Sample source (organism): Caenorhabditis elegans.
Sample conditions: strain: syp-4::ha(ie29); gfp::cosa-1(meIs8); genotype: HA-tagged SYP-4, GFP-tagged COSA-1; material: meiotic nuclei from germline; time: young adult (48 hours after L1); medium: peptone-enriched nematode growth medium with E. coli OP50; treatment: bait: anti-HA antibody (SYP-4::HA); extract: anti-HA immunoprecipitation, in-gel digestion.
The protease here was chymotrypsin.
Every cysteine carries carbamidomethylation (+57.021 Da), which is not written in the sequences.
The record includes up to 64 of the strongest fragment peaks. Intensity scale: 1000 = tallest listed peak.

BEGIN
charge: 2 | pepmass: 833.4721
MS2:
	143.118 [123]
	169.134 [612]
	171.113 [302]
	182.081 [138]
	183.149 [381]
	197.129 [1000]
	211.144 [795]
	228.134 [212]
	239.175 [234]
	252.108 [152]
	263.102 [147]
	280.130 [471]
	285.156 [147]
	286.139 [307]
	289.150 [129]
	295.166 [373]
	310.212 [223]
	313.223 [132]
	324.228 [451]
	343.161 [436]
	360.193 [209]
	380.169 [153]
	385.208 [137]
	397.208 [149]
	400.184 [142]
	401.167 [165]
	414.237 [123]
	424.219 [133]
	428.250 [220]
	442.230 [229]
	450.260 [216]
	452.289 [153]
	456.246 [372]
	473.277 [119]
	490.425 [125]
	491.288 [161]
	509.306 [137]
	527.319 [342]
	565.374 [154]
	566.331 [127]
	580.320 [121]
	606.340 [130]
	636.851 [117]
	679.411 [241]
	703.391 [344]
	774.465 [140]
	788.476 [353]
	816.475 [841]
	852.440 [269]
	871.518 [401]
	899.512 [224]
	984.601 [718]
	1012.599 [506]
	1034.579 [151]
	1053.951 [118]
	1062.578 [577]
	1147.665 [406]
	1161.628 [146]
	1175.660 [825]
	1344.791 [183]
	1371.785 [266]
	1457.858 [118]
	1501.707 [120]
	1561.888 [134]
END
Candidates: {"LPIIQNHPVYPVIY": 0.98}
Modified residues: none | Matched intensity: 45% | Bond coverage: 10 of 13 | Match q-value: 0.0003 | Measured neutral mass: 1664.930 Da | Stretches of unproven order: L1-P2, I4-Q5, P8-V9
Explained peaks: y1 182.081, a2 183.149, b2 211.144, y2 295.166, internal PVI 310.212, b3 324.228, internal PVY 360.193, internal QNH 380.169, internal PIIQ 452.289, y4-H2O 473.277, y4 491.288, b5 565.374, internal PIIQN 566.331, b11^2 636.851, b6 679.411, internal PIIQNH 703.391, a7 788.476, b7 816.475, a9 984.601, b9 1012.599, a10 1147.665, b10 1175.660, b12 1371.785